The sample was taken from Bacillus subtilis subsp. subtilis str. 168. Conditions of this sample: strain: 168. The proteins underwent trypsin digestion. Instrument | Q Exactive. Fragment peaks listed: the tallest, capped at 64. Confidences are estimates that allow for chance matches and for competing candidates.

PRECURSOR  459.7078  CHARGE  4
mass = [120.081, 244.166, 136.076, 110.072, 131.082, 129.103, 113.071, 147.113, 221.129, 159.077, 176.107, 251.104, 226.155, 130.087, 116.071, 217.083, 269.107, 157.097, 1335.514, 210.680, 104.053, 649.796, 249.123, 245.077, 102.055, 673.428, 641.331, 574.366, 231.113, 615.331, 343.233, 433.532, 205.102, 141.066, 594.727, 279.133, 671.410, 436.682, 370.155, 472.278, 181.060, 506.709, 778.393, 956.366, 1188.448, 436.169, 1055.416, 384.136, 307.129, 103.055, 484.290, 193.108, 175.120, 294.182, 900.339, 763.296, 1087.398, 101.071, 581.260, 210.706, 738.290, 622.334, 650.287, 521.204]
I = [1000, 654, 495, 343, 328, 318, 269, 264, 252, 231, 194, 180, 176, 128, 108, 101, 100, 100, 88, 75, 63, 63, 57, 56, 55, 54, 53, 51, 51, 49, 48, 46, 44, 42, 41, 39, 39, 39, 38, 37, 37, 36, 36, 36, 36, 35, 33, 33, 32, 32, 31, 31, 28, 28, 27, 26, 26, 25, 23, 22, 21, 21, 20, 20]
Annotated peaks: 147.11 y1; 244.17 y2; 343.23 y3; 472.28 y4; 615.33 y5; 778.39 y6; 581.26 y9++; 649.80 y10++; 433.53 y10+++; 159.08 b2; 129.10 y1-H2O; 130.09 y1-NH3; 226.16 y2-H2O; 141.07 b2-H2O; 738.29 b12-H2O++; 131.08 a2; 221.13 int TF-CO; 231.11 int TF-H2O; 249.12 int TF; 269.11 int MH; 279.13 int YE[Methyl]-CO; 307.13 int YE[Methyl]; 370.16 int TMH; 384.14 int HMD; 436.17 int YE[Methyl]E; 102.06 imm(E); 104.05 imm(M); 110.07 imm(H); 120.08 imm(F); 136.08 imm(Y)
Suggested sequence: GTFTMHMDHYE[Methyl]EVPK (confidence 0.80) / GTFTMHMDHYEE[Methyl]VPK (confidence 0.05)
Source protein: Elongation factor G (fusA, P80868) | Position in protein: 665-679 | Neutral mass: 1834.802 Da